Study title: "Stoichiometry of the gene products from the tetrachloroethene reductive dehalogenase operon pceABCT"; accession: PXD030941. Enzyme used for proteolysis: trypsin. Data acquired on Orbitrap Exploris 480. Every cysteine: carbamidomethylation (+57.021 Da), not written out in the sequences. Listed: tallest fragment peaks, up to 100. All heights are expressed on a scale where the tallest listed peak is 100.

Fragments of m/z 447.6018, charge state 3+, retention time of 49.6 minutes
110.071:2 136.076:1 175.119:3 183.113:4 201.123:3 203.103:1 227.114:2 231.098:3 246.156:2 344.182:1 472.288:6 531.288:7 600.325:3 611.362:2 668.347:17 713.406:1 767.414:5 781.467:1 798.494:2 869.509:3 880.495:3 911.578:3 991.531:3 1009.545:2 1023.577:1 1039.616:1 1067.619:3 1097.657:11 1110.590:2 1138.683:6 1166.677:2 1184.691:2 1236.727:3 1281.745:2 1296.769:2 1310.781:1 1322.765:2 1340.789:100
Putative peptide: SRWLGIRPTVR (99%)
Modified residues: none
Explained intensity: 70%
Precursor neutral mass: 1339.784 Da
Fragment annotation: y1 = 175.119, b2-NH3 = 227.114, y4 = 472.288, b5 = 600.325, y5-NH3 = 611.362, b6 = 713.406, y7-NH3 = 781.467, y7 = 798.494, b7 = 869.509, y8 = 911.578, a9 = 1039.616, b9 = 1067.619, y9 = 1097.657, a10 = 1138.683, b10 = 1166.677, y10-NH3 = 1236.727, p = 1340.789
Probably co-isolated: EVTELVHGVEAR (3+, m/z 446.91): y2 = 246.156, y5 = 531.288, y6 = 668.347, y7 = 767.414, y8 = 880.495, y9 = 1009.545, y10 = 1110.590